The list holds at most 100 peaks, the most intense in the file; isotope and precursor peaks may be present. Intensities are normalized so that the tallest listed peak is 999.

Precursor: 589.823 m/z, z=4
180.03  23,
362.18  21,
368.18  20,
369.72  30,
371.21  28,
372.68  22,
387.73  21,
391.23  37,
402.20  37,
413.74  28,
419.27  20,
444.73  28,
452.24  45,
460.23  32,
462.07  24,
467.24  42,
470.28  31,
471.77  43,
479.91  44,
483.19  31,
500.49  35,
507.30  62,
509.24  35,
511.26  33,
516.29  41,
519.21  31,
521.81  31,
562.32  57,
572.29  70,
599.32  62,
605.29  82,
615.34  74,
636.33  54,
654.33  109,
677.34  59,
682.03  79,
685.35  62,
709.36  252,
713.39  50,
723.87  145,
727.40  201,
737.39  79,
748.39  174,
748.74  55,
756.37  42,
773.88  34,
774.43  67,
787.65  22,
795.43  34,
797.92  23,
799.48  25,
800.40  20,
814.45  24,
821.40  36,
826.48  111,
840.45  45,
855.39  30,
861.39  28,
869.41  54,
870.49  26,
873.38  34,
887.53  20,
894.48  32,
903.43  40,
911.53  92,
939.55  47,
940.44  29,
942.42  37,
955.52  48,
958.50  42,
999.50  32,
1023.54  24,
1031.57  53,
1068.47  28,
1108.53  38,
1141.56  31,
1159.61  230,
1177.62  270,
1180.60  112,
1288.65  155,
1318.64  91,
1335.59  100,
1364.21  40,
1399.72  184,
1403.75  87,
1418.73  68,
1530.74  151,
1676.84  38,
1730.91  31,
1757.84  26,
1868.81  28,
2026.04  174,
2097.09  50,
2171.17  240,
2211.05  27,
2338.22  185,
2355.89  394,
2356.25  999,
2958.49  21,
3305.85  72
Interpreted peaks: y7 = 774.43; y7++ = 387.73; y8++ +E = 452.24; y9 +K = 1031.57; y9++ = 516.29; y11 +GA = 1159.61; y12 +E = 1288.65; y13++ +E = 709.36; y18+++ = 682.03; y20+++ +AK = 748.39; b6 = 727.40; b7 +V = 826.48; b7++ = 413.74; b8 +L = 939.55; b8++ = 470.28; b10++ +EE = 599.32; b18 = 2026.04; b20+++ +LA = 737.39; y9-H2O++ = 507.30; y12-NH3++ = 636.33; y13-H2O = 1399.72; b10-NH3 = 1180.60; precursor = 2356.25; y20+++ M+1 = 748.74
ID: LAKREEVLEEGAKEARSELAK (very high, 99%)
Mods: none
Molecular formula: C100H174N30O35
Cleavages seen: 12 of 20
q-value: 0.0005
Measured neutral mass: 2355.263 Da
Order not shown by the fragments: A2-K3, R4-E6, G11-A12, A15-E18, L19-A20

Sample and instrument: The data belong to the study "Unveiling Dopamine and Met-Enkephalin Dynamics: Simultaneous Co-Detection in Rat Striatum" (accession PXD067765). Source species: Rattus norvegicus. Conditions of this sample: material: striatal slice releasate; extract: C18 microbead capture. The samples were not digested with a protease. Measurements were performed with timsTOF Pro 2 as the instrument.